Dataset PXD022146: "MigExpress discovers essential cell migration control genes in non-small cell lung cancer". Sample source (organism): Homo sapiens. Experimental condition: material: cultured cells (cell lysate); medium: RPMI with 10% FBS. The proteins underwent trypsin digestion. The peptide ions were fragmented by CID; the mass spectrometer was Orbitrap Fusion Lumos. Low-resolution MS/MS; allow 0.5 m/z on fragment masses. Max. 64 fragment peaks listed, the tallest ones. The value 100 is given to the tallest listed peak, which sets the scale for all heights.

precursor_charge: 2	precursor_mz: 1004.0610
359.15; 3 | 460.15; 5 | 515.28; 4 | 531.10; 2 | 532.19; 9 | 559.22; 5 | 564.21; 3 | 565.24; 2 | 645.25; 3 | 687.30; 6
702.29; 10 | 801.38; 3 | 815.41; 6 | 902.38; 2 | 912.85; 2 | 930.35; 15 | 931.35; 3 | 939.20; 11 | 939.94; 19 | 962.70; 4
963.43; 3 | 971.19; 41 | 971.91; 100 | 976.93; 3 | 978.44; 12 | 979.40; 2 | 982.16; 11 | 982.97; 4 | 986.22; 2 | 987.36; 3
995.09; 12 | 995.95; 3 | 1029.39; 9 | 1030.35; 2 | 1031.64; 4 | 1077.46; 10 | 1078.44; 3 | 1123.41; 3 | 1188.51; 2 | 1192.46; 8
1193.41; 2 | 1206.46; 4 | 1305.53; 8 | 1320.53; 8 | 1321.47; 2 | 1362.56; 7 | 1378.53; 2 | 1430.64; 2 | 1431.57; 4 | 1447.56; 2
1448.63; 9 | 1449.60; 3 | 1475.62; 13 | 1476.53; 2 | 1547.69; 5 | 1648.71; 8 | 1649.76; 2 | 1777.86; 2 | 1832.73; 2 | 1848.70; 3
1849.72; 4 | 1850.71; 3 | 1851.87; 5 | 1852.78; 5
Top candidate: [+229.1629]-ETVQNEVYLGLPIFR
Assignment confidence: very high, 99%
Modified residues: a TMT 6/10/11-plex tag on the N-terminus
Elemental formula: C90[13C]4H148N21[15N]O26
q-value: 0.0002
Taxon: Homo sapiens
Identified fragments: 930.35 b6, 1475.62 b11, 995.09 precursor-H2O^2+, 978.44 y8, 1077.46 y9, 702.29 y6, 1029.39 b7, 532.19 y4, 1448.63 y12, 1648.71 y14, 1192.46 b8, 1305.53 b9, 1320.53 y11, 1362.56 b10, 687.30 b4, 815.41 y7, 559.22 b3, 1547.69 y13, 460.15 b2, 1206.46 y10, 1431.57 y12-NH3, 801.38 b5, 359.15 b1, 1078.44 y9 M+1, 1449.60 y12 M+1, 645.25 y5, 931.35 b6 M+1, 1430.64 y12-H2O, 1030.35 b7 M+1, 1321.47 y11 M+1, 979.40 y8 M+1, 1832.73 b14, 531.10 a3, 1649.76 y14 M+1, 1447.56 a11, 1476.53 b11 M+1, 1188.51 y10-H2O, 902.38 a6, 1193.41 b8 M+1